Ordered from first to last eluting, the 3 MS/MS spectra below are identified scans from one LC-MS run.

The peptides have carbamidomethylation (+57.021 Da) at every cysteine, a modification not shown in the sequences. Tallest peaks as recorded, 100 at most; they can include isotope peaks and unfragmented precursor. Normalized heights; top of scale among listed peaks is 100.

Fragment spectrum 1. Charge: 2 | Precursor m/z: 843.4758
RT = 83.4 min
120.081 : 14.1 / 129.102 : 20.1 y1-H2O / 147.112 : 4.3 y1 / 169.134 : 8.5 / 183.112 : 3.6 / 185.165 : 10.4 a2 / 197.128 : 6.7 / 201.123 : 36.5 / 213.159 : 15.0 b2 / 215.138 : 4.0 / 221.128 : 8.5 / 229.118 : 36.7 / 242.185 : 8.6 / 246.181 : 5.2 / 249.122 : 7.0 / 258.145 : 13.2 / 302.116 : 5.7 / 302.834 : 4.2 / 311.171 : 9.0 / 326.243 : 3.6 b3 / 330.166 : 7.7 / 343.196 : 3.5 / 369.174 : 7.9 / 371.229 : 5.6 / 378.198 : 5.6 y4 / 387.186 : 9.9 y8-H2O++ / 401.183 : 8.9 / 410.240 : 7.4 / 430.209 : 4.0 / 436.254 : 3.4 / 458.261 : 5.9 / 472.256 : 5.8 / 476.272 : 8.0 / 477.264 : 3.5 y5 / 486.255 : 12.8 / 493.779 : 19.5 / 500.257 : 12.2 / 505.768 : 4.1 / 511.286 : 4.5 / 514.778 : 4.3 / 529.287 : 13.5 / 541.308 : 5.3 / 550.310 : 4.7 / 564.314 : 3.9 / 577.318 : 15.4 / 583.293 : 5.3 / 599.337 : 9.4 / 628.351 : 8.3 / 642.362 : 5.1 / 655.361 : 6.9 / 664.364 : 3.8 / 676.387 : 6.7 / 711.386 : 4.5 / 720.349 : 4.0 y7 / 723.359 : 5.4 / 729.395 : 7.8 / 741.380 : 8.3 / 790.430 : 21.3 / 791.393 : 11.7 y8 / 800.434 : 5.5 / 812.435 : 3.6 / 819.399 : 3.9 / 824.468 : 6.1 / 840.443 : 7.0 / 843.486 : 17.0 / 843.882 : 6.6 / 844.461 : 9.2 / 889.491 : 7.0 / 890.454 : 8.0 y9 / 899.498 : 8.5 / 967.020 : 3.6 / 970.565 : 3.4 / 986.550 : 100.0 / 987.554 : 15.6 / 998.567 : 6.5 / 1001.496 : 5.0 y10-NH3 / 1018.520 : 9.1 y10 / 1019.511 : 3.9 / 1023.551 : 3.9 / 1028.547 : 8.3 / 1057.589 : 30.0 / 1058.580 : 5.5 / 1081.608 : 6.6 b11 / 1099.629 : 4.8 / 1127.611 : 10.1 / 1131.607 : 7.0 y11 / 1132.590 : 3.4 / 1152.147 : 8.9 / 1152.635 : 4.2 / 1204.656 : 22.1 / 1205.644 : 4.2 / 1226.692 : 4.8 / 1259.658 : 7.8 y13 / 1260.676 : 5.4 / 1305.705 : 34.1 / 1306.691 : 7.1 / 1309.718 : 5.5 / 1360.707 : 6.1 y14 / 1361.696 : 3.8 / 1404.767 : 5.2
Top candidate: LVLTGAIQVADQVSSGK
Match confidence: very likely, 90%
Other candidates: none
Probable second peptide in the scan: VETGVLKPGM[Oxidation]VVTFAPVNVTTEVK, charge 3, m/z 844.46; its peaks: b2 = 229.118; y2 = 246.181; b3 = 330.166; y4 = 476.272; b5 = 486.255; y5 = 577.318; b6 = 599.337; y6 = 676.387; y7 = 790.430; y9 = 986.550; b10 = 1028.547; y10 = 1057.589; b11 = 1127.611; y11 = 1204.656; y12 = 1305.705; y13 = 1404.767

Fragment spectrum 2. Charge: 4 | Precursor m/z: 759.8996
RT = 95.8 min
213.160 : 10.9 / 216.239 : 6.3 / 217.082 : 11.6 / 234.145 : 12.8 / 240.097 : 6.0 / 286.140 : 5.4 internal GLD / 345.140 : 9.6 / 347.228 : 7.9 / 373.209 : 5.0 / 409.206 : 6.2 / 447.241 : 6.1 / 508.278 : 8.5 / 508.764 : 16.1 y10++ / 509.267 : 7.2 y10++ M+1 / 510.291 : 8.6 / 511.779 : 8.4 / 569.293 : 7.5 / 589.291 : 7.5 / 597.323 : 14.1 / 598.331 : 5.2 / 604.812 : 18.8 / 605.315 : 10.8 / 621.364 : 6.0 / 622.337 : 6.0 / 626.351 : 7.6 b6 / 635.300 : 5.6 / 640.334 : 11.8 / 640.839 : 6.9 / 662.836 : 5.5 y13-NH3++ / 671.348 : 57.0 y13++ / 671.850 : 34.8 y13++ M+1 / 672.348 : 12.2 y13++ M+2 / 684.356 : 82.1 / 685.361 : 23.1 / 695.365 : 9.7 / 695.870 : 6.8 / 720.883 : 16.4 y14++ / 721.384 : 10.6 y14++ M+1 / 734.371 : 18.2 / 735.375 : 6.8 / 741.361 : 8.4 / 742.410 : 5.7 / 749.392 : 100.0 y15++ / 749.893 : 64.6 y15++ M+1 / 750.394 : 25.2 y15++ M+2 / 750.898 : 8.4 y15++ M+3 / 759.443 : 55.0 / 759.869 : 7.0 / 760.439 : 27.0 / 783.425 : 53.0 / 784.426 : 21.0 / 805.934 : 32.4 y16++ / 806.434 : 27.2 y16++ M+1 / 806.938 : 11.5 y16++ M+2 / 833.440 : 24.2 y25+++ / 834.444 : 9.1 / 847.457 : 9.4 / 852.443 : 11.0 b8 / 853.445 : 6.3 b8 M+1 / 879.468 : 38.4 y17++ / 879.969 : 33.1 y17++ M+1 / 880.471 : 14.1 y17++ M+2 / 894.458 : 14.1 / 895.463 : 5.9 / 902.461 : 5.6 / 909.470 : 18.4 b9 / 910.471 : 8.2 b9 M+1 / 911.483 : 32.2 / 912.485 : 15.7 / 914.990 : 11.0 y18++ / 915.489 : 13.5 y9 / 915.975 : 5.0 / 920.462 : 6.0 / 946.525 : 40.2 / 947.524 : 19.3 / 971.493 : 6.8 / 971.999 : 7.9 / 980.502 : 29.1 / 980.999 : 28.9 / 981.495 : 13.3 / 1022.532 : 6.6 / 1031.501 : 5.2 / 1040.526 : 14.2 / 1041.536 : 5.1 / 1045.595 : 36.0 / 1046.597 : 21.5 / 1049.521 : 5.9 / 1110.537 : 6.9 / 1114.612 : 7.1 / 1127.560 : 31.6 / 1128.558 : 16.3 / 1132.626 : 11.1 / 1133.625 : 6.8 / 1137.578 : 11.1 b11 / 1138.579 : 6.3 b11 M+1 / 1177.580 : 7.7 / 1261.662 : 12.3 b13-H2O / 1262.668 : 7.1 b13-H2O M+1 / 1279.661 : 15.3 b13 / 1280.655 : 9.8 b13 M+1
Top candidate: LPLQSSPEGLDAAFIGVPLDTGTSNRPGAR
Match confidence: very likely, 95%
Other candidates: none

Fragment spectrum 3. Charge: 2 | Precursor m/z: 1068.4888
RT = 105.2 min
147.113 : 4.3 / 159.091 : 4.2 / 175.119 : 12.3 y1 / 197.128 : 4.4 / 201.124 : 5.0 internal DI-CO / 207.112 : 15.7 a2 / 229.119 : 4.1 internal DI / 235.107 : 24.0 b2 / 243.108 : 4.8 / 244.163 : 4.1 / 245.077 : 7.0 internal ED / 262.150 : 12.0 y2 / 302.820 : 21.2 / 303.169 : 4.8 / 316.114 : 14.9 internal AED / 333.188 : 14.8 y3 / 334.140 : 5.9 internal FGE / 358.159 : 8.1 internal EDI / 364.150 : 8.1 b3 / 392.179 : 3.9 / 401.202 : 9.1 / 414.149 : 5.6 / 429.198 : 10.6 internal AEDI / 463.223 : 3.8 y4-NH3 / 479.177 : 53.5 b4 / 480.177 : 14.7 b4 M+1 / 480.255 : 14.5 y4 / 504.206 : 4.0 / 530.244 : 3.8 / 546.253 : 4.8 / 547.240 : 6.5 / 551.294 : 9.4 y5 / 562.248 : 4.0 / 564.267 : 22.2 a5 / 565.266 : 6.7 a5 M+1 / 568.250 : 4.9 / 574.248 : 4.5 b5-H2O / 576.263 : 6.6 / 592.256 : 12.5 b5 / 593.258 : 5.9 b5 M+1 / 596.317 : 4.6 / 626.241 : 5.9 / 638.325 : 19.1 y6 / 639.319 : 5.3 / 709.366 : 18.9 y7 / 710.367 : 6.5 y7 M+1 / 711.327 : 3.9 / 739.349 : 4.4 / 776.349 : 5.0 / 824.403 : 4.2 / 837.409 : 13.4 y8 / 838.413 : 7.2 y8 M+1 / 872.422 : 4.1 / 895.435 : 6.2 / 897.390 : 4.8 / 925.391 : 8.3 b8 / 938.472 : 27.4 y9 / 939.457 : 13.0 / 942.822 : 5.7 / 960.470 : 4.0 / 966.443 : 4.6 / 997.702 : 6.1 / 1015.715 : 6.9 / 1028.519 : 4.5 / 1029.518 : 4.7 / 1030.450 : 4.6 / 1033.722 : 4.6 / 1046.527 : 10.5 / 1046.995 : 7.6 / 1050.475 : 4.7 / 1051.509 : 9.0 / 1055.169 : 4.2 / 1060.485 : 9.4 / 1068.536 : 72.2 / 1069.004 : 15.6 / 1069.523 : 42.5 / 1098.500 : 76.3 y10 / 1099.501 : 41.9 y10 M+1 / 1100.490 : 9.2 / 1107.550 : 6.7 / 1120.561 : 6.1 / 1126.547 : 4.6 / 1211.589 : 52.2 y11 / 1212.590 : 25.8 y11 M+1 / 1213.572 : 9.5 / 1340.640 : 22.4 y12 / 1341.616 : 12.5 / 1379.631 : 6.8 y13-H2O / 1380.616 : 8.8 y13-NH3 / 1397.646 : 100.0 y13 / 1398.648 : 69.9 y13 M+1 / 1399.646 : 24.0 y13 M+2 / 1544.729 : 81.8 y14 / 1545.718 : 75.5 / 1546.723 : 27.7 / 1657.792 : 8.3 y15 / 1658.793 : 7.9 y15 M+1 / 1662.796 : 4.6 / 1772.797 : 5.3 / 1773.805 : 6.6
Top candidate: YAEDIFGEICTQASAFASR
Match confidence: near certain, 99%
Other candidates: none

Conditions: The biological source of the sample is Mus musculus. Digest: trypsin. Ions fragmented via HCD.